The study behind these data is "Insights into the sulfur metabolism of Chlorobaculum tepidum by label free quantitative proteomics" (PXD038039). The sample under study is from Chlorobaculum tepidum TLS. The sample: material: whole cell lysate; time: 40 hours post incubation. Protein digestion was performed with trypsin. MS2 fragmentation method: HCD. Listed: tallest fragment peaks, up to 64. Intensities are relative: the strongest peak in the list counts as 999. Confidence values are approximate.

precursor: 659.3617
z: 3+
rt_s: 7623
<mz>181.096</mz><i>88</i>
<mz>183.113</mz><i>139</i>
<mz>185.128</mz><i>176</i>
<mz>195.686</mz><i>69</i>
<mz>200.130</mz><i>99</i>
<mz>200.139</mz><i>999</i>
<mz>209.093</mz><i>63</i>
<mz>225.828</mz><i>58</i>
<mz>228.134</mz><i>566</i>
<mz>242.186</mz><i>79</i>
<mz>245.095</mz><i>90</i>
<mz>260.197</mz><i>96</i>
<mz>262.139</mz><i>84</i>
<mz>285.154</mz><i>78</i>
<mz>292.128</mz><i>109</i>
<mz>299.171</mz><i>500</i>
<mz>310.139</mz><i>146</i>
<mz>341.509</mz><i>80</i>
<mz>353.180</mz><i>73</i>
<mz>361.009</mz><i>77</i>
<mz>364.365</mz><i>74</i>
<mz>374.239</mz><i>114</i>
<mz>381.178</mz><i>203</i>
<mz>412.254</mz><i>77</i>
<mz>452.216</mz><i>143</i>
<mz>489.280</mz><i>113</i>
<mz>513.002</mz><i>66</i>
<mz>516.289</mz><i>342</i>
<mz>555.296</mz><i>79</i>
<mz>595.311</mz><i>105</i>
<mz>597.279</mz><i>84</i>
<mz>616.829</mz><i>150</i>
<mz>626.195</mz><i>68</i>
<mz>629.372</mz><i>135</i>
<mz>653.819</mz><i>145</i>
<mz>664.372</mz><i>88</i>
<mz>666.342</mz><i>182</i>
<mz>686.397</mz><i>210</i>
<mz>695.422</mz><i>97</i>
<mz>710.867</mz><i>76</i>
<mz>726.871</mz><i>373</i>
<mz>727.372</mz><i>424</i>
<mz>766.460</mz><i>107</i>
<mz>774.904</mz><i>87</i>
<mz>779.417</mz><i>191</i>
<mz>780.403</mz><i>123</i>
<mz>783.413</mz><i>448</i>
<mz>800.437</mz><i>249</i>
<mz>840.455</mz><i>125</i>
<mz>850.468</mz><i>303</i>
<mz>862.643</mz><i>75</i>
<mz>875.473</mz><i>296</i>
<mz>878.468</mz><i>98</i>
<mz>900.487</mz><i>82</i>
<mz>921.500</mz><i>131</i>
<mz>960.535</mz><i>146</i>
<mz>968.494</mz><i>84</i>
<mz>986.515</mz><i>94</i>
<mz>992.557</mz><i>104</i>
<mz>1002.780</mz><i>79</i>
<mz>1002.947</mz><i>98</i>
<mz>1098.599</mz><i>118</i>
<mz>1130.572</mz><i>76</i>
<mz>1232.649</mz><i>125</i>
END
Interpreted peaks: 353.180 b4-H2O, 516.289 y4, 629.372 y5, 686.397 y6, 783.413 y7-NH3, 800.437 y7, 878.468 b9, 968.494 y9-NH3, 1098.599 y10
Plausible peptides:
* VGVDASHLVLGQNGILNNR	highly likely, 90%
Precursor mass error: +1.7 ppm | Backbone bonds with an ion: 5 of 18 | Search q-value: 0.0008 | Protein match: Bifunctional enzyme LpxC/FabZ (lpxC/fabZ, Q8KBX0) | Organism: Chlorobaculum tepidum
Likely co-fragmented peptide: NIAILGYGSQGHAHALNLK/3 at m/z 659.69, with 228.134 b2, 260.197 y2, 299.171 b3, 374.239 y3, 412.254 b4, 695.422 y6, 766.460 y7, 960.535 y9, 1232.649 y12